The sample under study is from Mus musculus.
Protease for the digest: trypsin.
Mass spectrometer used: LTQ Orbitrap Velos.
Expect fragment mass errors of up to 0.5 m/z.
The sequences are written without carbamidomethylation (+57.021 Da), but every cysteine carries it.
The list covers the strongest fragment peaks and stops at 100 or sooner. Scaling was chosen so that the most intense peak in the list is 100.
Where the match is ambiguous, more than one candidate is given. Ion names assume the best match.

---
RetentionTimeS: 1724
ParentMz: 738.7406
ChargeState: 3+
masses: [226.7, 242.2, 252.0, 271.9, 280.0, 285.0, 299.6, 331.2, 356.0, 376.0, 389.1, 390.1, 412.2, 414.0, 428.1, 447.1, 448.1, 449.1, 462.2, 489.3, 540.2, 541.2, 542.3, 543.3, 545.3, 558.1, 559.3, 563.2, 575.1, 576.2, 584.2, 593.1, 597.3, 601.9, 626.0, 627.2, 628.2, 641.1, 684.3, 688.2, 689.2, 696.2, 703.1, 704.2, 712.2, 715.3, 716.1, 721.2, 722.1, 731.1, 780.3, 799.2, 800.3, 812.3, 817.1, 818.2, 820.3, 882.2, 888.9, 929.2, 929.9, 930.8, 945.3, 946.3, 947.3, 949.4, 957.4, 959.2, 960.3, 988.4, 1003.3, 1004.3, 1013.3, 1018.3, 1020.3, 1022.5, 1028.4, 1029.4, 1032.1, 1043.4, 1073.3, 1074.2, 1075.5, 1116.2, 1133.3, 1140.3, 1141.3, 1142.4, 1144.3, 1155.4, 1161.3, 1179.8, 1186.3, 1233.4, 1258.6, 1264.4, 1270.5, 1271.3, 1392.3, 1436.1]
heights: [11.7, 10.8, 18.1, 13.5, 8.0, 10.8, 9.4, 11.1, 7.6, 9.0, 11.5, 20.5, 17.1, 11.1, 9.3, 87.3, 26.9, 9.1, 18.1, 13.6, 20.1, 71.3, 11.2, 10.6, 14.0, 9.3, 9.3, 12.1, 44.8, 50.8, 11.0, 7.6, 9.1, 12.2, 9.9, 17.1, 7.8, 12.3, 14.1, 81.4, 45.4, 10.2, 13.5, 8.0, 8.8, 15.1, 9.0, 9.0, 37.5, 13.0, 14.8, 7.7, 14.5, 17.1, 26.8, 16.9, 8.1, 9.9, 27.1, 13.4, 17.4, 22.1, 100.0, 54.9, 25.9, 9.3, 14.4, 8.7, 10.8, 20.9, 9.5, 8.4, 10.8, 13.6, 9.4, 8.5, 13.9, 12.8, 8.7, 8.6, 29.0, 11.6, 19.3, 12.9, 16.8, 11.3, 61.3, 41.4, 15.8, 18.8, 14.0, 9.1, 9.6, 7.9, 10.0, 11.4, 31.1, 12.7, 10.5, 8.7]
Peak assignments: 945.3 is y8 | 447.1 is y4 | 688.2 is y6 | 541.2 is b5 | 946.3 is y8 M+1 | 689.2 is y6 M+1 | 575.1 is y5 | 1073.3 is y9 | 448.1 is y4 M+1 | 930.8 is y17++ | 390.1 is y3 | 412.2 is b4 | 715.3 is b7 | 800.3 is a8 or y7-NH3 | 957.4 is b9 | 1028.4 is b10 | 1074.2 is y9 M+1 | 542.3 is b5 M+1 | 285.0 is y2-H2O | 1020.3 is b19++ | 558.1 is y5-NH3 | 716.1 is b7 M+1 | 820.3 is b15++ | 628.2 is b6 | 799.2 is y7-H2O
Putative peptide: LLKGESSLEALKQELQGSQR (0.99)
Modifications: none | Molecular formula: C94H164N28O33 | Calculated monoisotopic mass: 2213.2016 Da | Explained intensity: 40% | Bond coverage: 14 of 19 | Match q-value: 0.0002 | Source protein: Rootletin (Crocc, Q8CJ40) | Location: 1332-1351 | Measured neutral mass: 2213.200 Da